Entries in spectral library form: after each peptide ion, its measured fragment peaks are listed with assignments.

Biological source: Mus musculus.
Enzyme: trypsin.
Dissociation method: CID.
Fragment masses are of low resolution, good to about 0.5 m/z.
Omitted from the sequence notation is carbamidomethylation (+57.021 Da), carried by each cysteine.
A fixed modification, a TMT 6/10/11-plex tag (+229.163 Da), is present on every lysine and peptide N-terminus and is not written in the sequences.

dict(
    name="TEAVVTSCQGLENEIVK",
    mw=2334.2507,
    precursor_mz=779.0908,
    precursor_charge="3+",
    peak_mz=[230.2,301.2,304.1,329.2,376.2,377.2,442.2,457.2,474.5,475.2,476.2,570.4,588.2,589.2,630.2,631.9,645.1,688.4,693.6,699.4,717.3,729.3,730.3,744.1,752.9,753.9,757.2,758.3,761.8,767.4,770.1,770.9,773.0,800.3,830.2,831.2,832.4,859.2,874.6,913.3,917.1,922.7,931.2,932.2,943.3,960.3,961.3,972.1,980.8,988.4,1026.4,1116.4,1117.6,1125.5,1205.3,1229.4,1230.4,1231.3,1254.7,1383.4,1400.5,1401.5,1402.4,1403.5],
    abundance=[6,7,16,16,52,10,11,6,5,63,21,11,25,9,18,29,5,22,7,16,8,38,8,15,40,7,8,18,9,18,11,14,6,9,13,23,9,13,100,19,10,20,78,7,5,7,6,13,82,10,15,15,6,15,6,29,10,5,33,9,9,6,6,7],
    assignment=["","","","","y(1)+","y(1)+ iso1","b(2)-H2O+","y(2)-H2O+","","y(2)+","y(2)+ iso1","y(3)-H2O+","y(3)+","y(3)+ iso1","b(4)+","b(10)++","","b(11)++","","","y(4)+","b(5)+","b(5)+ iso1","","b(12)++","","","","","","","","parent-H2O+++","","","","","","b(14)++","","","","b(15)++","","","","","","b(16)++","","","","","","","","","","","","","","",""]
)
Confidence: very strong

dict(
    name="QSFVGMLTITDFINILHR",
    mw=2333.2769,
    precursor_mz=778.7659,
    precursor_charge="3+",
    peak_mz=[308.1,312.1,325.3,376.1,409.5,425.1,504.2,538.5,547.1,550.7,551.4,559.6,560.3,594.8,607.6,616.6,622.0,644.2,652.2,654.2,654.8,663.0,671.5,691.3,700.9,728.5,736.1,746.2,748.1,749.1,750.1,751.2,752.9,754.5,756.6,757.9,759.2,761.0,764.1,765.5,766.8,767.6,769.5,770.3,772.8,818.2,821.5,853.2,879.3,880.4,912.3,955.7,992.2,1017.4,1018.3,1028.2,1080.6,1119.4,1128.3,1129.5,1214.4,1231.4,1232.3,1233.4],
    abundance=[8,9,22,11,12,8,8,38,17,16,16,10,21,30,100,26,9,9,18,9,12,10,8,10,66,27,9,8,26,13,14,13,14,10,18,83,10,19,17,28,21,9,16,27,25,12,16,15,23,9,9,27,9,10,20,8,19,9,14,20,8,13,40,18],
    assignment=["","y(2)+","","","","y(3)+","","y(4)+","","","","","","b(9)-H2O++","","","","","y(5)+","b(10)++","","","","b(4)+","","y(12)++","","","b(5)+","b(5)+ iso1","","","","","","","","","","y(6)+","","","","","parent-H2O+++","","","","b(6)+","b(6)+ iso1","y(7)+","b(15)++","b(7)+","","","","b(17)++","","y(9)+","","","","",""]
)
Confidence: very strong

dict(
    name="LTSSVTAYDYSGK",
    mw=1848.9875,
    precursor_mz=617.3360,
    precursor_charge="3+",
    peak_mz=[342.4,350.2,366.1,376.3,377.4,400.7,410.0,415.3,432.5,433.3,434.2,436.3,436.9,445.3,451.3,472.4,481.4,494.1,502.3,516.9,518.0,520.3,521.3,527.0,527.8,575.3,584.5,586.2,587.1,594.0,596.2,597.4,600.4,605.5,608.6,611.5,665.1,665.7,666.4,683.4,684.4,686.3,695.4,700.3,701.0,709.6,710.7,717.2,718.2,729.0,738.0,780.2,798.4,799.4,818.4,889.4,890.6,943.5,961.3,962.5,1052.5,1053.6,1167.6,1168.6],
    abundance=[4,2,1,12,2,4,2,2,2,56,11,12,6,14,1,2,4,2,1,2,1,33,8,24,1,1,12,1,10,4,2,1,1,6,1,29,2,34,28,10,3,2,2,3,5,100,6,5,2,15,3,2,7,3,3,7,3,1,2,1,3,2,5,3],
    assignment=["y(4)++","","","y(1)+","y(1)+ iso1","b(6)-H2O++","b(6)++","","","y(2)+","y(2)+ iso1","b(7)-H2O++","","b(7)++","","","y(6)++","","","","","y(3)+","y(3)+ iso1","b(8)++","","","b(9)++","","","","","","","","","parent-H2O+++","","b(10)++","","y(4)+","y(4)+ iso1","","","","","b(11)++","","","","b(12)-H2O++","b(12)++","","y(5)+","y(5)+ iso1","b(6)+","b(7)+","b(7)+ iso1","","y(6)+","y(6)+ iso1","b(8)+","b(8)+ iso1","b(9)+","b(9)+ iso1"]
)
Confidence: very strong

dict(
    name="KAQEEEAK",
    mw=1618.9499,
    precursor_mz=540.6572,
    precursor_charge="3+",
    peak_mz=[230.2,280.3,294.0,301.2,315.8,329.6,368.4,376.2,379.6,393.7,394.4,403.4,404.2,417.8,426.0,444.3,446.0,447.1,458.2,488.0,498.0,505.4,508.7,509.7,511.9,518.0,519.1,522.8,525.8,526.7,531.6,534.7,558.2,573.2,576.2,587.2,597.2,622.7,631.6,687.1,695.7,705.1,722.9,723.5,724.3,730.7,732.4,779.2,780.3,834.2,922.2,923.2,1033.3],
    abundance=[5,2,2,3,2,2,1,5,2,6,1,2,1,1,3,4,5,8,13,4,2,4,44,2,6,1,1,11,3,2,7,20,1,3,6,14,2,4,4,1,6,7,4,2,6,1,100,4,3,3,1,1,1],
    assignment=["","","","","","b(2)++","","y(1)+","","b(3)++","","","","","","","","y(2)+","b(4)++","","","","y(7)-NH3++ or y(7)-H2O++","","","","","b(5)++","","","","parent-H2O+++","","","y(3)+","b(1)+ or b(6)++","","b(7)++","","","","y(4)+","","","","","","","","y(5)+","","",""]
)
Confidence: very strong

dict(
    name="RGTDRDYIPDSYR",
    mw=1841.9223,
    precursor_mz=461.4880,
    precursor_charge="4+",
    peak_mz=[175.2,269.5,272.6,278.7,287.0,311.0,319.3,319.9,330.3,365.4,370.5,376.5,388.3,393.7,403.1,408.9,417.5,425.3,426.6,429.7,435.4,440.2,441.2,444.1,449.5,450.7,452.6,454.3,455.3,457.2,465.9,473.7,496.7,502.8,529.3,530.3,537.3,538.8,540.3,541.5,547.5,556.9,562.6,563.6,581.7,590.1,593.0,595.4,604.0,609.5,613.7,637.2,638.3,642.3,643.3,701.2,739.3,740.3,744.6,753.4,754.0,844.4,845.6,913.3],
    abundance=[8,35,7,5,12,75,19,5,9,38,16,7,4,62,44,46,6,48,32,37,42,19,8,7,15,16,19,6,20,33,7,100,7,15,18,10,13,61,12,5,17,9,8,13,8,11,7,21,26,6,16,54,11,10,8,6,5,5,9,4,5,6,10,7],
    assignment=["y(1)+","","","","","b(6)+++","y(5)++","","b(4)++","b(7)+++","","","","","b(8)+++","","","y(3)+","","","b(9)+++","","","","","","","","","","b(6)++","b(10)+++","","b(11)+++","","","","","y(4)+","","b(7)++","","","","","","y(9)++","","b(8)++","","","y(5)+","y(5)+ iso1","b(4)-NH3+","","","","","b(11)-H2O++","b(11)++","","","","y(7)+"]
)
Confidence: very strong